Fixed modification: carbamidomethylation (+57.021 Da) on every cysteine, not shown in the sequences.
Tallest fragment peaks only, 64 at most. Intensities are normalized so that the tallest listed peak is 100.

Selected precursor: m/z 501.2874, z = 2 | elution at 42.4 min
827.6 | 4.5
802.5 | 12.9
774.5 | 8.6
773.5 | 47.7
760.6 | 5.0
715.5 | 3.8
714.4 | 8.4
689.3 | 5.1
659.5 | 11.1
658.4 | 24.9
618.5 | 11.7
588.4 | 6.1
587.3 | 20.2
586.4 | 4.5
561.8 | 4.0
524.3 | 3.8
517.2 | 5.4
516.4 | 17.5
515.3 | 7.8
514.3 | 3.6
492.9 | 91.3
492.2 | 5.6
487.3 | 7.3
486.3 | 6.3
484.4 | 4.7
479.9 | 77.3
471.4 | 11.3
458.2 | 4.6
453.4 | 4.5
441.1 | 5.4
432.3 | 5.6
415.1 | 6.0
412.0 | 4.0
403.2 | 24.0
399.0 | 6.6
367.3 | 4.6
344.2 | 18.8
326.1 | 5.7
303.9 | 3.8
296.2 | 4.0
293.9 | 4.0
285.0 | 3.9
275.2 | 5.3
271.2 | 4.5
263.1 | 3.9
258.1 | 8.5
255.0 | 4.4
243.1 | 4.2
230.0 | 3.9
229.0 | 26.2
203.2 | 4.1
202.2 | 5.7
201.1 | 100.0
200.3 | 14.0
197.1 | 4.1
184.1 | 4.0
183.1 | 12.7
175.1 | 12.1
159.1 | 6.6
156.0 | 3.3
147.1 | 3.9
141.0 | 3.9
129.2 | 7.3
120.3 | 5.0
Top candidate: (carb)-RLAMAQIR (likely, 80%)
Measured neutral mass: 1000.560 Da
Labelled peaks: y1 = 175.1 | b4^2 = 258.1 | y2-17 = 271.2 | b2-17 = 296.2 | b3-17 = 367.3 | b4 = 515.3 | b5 = 586.4 | y5 = 618.5 | y6 = 689.3 | b6 = 714.4 | b6 13C = 715.5 | y7 = 802.5 | b7 = 827.6

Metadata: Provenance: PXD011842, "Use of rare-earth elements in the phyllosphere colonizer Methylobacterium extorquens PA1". Organism(s): Methylorubrum extorquens PA1. Conditions of this sample: strain: PA1; material: bacterial cells. Proteolysis was carried out with trypsin. Fragmentation: HCD; instrument: Orbitrap Fusion. Fragment tolerance: 0.5 m/z.